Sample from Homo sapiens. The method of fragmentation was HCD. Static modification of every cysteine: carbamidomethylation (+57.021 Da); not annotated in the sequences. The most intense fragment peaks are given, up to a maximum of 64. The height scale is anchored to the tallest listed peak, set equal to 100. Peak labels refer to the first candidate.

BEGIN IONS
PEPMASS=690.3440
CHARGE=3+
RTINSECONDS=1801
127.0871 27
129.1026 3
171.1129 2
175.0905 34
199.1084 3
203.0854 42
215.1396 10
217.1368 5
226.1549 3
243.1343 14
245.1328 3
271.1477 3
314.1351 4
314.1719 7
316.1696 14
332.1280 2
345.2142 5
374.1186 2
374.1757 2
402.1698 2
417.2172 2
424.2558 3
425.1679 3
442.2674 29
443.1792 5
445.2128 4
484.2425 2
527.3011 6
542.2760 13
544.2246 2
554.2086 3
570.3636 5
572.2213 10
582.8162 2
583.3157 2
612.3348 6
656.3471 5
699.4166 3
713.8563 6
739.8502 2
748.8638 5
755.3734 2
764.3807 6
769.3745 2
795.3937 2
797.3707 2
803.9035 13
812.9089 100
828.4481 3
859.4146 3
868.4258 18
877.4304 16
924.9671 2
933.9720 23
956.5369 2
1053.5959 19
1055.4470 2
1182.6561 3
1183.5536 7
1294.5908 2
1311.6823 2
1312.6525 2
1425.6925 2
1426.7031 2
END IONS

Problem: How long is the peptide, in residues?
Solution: The peptide is 18 residues long.

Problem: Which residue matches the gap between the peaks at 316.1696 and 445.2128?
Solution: The spacing comes out at 129.0432. That corresponds to glutamate (E), residue mass 129.0426.

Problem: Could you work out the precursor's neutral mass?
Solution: That works out to 2068.010 Da: (m/z − 1.00728) × 3.

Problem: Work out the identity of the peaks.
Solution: y(3) +PTK (345.2142) | y(4) +P (442.2674) | y(5) +K (570.3636) | y(7) +EE (828.4481) | y(8) +K (956.5369) | y(9) +P (1053.5959) | y(9)^2+ (527.3011) | y(11) +EE (1311.6823) | y(11)^2+ (656.3471) | y(12) +D (1426.7031) | y(12)^2+ (713.8563) | y(13)^2+ +T (764.3807) | y(14)^2+ +P (812.9089) | y(15)^2+ +E (877.4304) | y(16)^2+ +L (933.9720) | b(2) +AM (203.0854) | b(3) +L (316.1696) | b(4) +E (445.2128) | y(1)-H2O (129.1026) | y(4)-H2O (424.2558) | y(10)-H2O^2+ (582.8162) | y(10)-NH3^2+ (583.3157) | y(13)-H2O^2+ (755.3734) | y(14)-H2O^2+ (803.9035) | y(15)-H2O^2+ (868.4258) | y(16)-H2O^2+ (924.9671) | a(2) (175.0905) | a(4) (417.2172) | int. PT-CO (171.1129) | int. PT (199.1084) | int. LE-CO (215.1396) | int. ML-CO (217.1368) | int. PK (226.1549) | int. LE (243.1343) | int. ML (245.1328) | int. PTD (314.1351) | int. DEE (374.1186) | int. MLE (374.1757) | int. EPTD (443.1792) | int. EEPK (484.2425) | int. PTDEE (572.2213) | int. PKEEK (612.3348)

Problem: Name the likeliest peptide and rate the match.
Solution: AMLEPTDEEPKEEKPPTK (confidence 0.99)